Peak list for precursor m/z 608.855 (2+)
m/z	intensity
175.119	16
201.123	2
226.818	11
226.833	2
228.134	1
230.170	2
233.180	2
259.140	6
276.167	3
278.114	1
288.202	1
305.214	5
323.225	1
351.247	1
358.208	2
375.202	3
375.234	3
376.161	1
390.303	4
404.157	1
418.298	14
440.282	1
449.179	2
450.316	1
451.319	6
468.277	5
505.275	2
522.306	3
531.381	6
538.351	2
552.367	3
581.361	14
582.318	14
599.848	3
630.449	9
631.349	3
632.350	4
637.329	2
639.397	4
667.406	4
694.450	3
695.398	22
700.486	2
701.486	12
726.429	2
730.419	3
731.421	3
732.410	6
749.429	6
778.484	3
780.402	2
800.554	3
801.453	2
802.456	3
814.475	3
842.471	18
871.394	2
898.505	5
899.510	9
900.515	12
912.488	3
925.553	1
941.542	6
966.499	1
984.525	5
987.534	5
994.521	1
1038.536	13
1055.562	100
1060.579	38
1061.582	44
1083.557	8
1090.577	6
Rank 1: [+304.2071]-YNLFVTR
Match probability: 99%
Modified residues: a TMTpro tag on the N-terminus; Molecular formula: C51[13C]7H90N12[15N]2O14; Theoretical neutral mass: 1215.6936 Da; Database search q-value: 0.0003; Source protein: Uncharacterized protein (Bd1687, Q6MME7)
Interpreted peaks:
y1: 175.119
y2: 276.167
y3: 375.234
y4: 522.306
y6: 749.429
b1: 468.277
b2: 582.318
b3: 695.398
b4: 842.471
b5: 941.542
y2-NH3: 259.140
y3-NH3: 358.208
y4-NH3: 505.275
y6-H2O: 731.421
y6-NH3: 732.410
a1: 440.282
a3: 667.406
a4: 814.475
parent-H2O^2: 599.848
int. NLF: 375.202
cleaved tag: 305.214
Likely co-fragmented peptide: [+304.2071]-LIVAVNSDASTK[+304.2071] (3+, m/z 609.37): y1 451.319, b2 531.381, y2 552.367, b3 630.449, y3 639.397, b4 701.486, b5 800.554, y6 912.488

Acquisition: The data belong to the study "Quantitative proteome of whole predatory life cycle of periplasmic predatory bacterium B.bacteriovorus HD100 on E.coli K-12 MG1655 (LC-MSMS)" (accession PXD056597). The sample analysed here came from Bdellovibrio bacteriovorus HD100. Recorded for this sample: strain: HD100 and K-12 MG1655; material: cell pellet; genotype: wild type; medium: Ca/HEPES buffer. Protease for the digest: trypsin. Measurements were performed with Orbitrap Fusion Lumos as the instrument.